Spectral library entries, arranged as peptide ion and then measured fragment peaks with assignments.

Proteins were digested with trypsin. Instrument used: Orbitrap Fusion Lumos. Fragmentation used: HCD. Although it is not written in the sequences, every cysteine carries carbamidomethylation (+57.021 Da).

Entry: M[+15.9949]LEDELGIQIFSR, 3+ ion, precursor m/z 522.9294
<pre>
650.358 100.0 [y5]
409.216 71.1 [y3]
633.334 39.8 [y5-NH3]
235.107 32.0 [int. FS]
261.124 24.0 [b2]
262.149 22.6 [y2]
740.342 22.5 [b7-CH4SO]
634.234 21.9 [b5]
876.492 21.9
821.466 20.7
197.127 20.3 [b2-CH4SO]
553.273 20.2
804.341 16.4 [b7]
820.462 16.1 [y7]
848.776 15.2
175.118 14.7 [y1]
316.677 14.0 [y5-H2O^2]
628.101 13.7
233.130 12.8 [a2]
228.570 11.8
165.183 11.5
238.993 11.4
141.065 11.0
365.255 11.0
367.862 10.7
251.476 10.7
283.473 10.5
210.530 10.2
294.961 9.9
146.339 9.6
170.104 9.1
143.117 9.1
143.481 8.8
135.949 8.6
</pre>
P(correct): 99%

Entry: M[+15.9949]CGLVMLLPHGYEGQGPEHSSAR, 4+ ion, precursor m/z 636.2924
<pre>
804.857 100.0 [y15^2]
756.330 40.8 [y14^2]
687.802 33.9 [y13^2]
536.907 30.8 [y15^3]
840.391 23.8 [y8]
1374.595 23.2 [y13]
761.323 23.2
504.557 22.8 [y14^3]
796.351 20.9 [y15-NH3^2]
308.072 19.5 [b2]
420.218 19.5 [y4]
557.276 19.5 [y5]
507.885 18.5
795.851 18.0 [y15-H2O^2]
235.118 17.3 [int. PH]
365.093 17.3 [b3]
983.460 17.2 [y18^2]
861.398 16.5 [y16^2]
783.371 15.3 [y7]
165.068 15.0
1025.469 14.3 [y10]
530.904 14.0
655.976 14.0 [y18^3]
917.940 13.4 [y17^2]
420.700 12.7 [y8^2]
331.142 10.5 [int. CGL]
341.126 9.9
392.189 9.8 [y7^2]
344.199 9.8 [int. LVM]
478.177 9.4 [b4]
450.182 9.0 [a4]
1154.512 9.0 [y11]
617.323 8.9
708.285 7.7 [b6]
279.142 7.7 [y5^2]
183.148 7.6
270.180 7.5 [int. GLV]
245.131 7.2 [int. ML]
513.241 7.2 [y10^2]
577.244 7.2 [b5]
</pre>
P(correct): 99%

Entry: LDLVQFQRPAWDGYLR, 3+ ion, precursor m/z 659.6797
<pre>
768.884 100.0 [y12^2]
818.419 51.8 [y13^2]
508.285 44.4 [y4]
704.856 41.8 [y11^2]
932.974 38.2 [y15^2 M+1]
875.462 36.4 [y14^2 M+1]
229.117 29.6 [b2]
874.960 28.4 [y14^2]
932.473 26.9 [y15^2]
342.200 23.6 [b3]
760.373 22.3 [y12-NH3^2]
977.478 21.7 [y8]
201.122 13.4 [a2]
631.320 11.5 [y10^2]
175.118 11.4 [y1]
730.419 11.0
1029.484 8.7
185.164 7.8
567.795 7.3 [y9^2 M+1]
183.111 7.1
567.292 6.7 [y9^2]
815.439 5.9
759.884 5.6 [y12-H2O^2]
228.133 5.6 [int. VQ]
395.263 5.2
1128.554 5.2
901.426 5.0
623.310 4.9 [y5]
809.386 4.2 [y6]
1116.552 4.1 [y9-NH3]
800.897 4.1
328.185 3.7 [int. DLV]
1362.648 3.7
810.400 3.7 [y13-NH3^2 M+1]
1241.634 3.5
603.007 3.4
1356.660 3.4
888.465 3.4
226.118 3.3
809.906 3.2 [y13-NH3^2]
</pre>
P(correct): 99%